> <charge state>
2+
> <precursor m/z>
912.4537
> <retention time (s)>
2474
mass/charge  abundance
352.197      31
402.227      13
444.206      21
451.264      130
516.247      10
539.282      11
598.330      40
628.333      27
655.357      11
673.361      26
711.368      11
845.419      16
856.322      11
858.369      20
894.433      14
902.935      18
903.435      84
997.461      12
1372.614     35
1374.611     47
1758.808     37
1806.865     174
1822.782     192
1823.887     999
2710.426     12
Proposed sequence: KEADAITVDGGEVYTAGK (confidence 60%)
Measured neutral mass: 1822.893 Da
Matched peaks:
444.206 → b4
539.282 → y5
628.333 → b6
711.368 → b7-H2O
903.435 → precursor-H2O^2

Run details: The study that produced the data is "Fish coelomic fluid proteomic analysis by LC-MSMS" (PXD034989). Digestion of the proteins employed trypsin. These spectra were measured on timsTOF Pro.